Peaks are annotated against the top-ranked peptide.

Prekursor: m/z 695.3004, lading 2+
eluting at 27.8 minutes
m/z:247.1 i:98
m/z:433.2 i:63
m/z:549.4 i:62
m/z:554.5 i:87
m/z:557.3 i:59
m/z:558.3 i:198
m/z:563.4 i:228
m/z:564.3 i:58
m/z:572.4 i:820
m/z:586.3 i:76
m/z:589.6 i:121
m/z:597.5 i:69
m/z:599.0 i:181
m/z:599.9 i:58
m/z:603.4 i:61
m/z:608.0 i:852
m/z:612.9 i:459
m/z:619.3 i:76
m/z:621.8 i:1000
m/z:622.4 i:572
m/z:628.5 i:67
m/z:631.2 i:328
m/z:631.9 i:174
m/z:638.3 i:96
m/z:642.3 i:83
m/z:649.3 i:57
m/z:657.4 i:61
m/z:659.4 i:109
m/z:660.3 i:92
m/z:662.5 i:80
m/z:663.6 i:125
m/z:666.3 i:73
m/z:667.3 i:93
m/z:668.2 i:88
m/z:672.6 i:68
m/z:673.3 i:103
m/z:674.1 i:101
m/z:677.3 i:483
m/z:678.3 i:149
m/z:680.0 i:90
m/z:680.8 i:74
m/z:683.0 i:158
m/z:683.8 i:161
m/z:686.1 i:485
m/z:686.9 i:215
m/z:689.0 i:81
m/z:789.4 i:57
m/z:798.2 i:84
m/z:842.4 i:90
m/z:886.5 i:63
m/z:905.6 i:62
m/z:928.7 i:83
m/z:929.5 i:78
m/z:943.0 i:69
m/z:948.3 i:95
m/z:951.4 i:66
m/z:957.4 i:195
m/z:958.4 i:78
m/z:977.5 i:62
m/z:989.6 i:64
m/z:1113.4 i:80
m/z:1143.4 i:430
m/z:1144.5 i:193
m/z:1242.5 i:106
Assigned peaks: 247.1: y2 | 433.2: y3 | 677.3: y5 | 948.3: y7 | 631.2: y10 2+ | 557.3: b6 | 842.4: b8 | 957.4: b9 | 1143.4: b10 | 572.4: b10 2+ | 1242.5: b11 | 621.8: b11 2+ | 686.1: parent-H2O 2+ | 678.3: y5 iso1 | 958.4: b9 iso1 | 1144.5: b10 iso1
Hits:
  AGPSEDREDWVE, almost certain
Molecular formula: C58H84N16O24
Calculated monoisotopic mass: 1388.5844 Da
Explained intensity: 43%
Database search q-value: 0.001

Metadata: Sample details: run type: standard; material: synthetic tryptic peptide pool. Fragmentation: CID; instrument: Orbitrap Fusion ETD. Fragment masses are of low resolution, good to about 0.5 m/z. Origin: chemical peptide synthesis.